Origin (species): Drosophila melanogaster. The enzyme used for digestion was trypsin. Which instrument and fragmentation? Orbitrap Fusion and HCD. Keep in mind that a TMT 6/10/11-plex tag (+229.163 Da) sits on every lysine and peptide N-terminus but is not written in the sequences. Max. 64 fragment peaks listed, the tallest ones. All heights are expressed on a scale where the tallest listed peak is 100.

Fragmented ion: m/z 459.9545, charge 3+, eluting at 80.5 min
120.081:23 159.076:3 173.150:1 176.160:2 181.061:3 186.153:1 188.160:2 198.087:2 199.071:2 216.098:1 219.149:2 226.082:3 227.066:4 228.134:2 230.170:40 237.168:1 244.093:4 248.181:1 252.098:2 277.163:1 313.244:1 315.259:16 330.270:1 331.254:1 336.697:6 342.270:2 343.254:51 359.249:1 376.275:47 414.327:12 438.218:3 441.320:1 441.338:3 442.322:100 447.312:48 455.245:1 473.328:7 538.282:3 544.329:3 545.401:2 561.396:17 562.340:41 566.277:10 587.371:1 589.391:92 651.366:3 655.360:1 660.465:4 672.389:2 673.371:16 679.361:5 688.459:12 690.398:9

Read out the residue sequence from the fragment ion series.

At charge 3+, a precursor m/z of 459.9545 gives a neutral mass of 1376.842 Da.

The y ions, taken from the C-terminus, build up from water plus a proton (19.018):
y1 376.275: +357.257 = K(+229.16)
y2 447.312: +71.037 = A
y3 562.340: +115.028 = D
y4 690.398: +128.058 = Q
What is left from the last y ion to MH+: 687.45 = a gap consistent with K(+229.16) + T, after taking off the terminal +229.16

b series (read from the N-terminus; start 1.007, a proton):
b1 343.254: +342.247 = L/I with the terminal +229.16
b2 442.322: +99.068 = V
b3 589.391: +147.069 = F
b4 688.459: +99.068 = V

Match = LVFVQDAK, mass (calc.) = 1376.843 Da. Telling L from I takes more than these masses.

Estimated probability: 0.99
Labelled peaks: 442.322 = b2, 589.391 = b3, 343.254 = b1, 447.312 = y2, 376.275 = y1, 562.340 = y3, 230.170 = whole tag, 120.081 = F immonium, 561.396 = a3, 673.371 = y4-NH3, 315.259 = a1, 414.327 = a2, 688.459 = b4, 690.398 = y4, 336.697 = y4-H2O++, 660.465 = a4, 244.093 = internal-QD, 544.329 = y3-H2O, 672.389 = y4-H2O, 228.134 = internal-VQ, 359.249 = y1-NH3, 216.098 = internal-QD-CO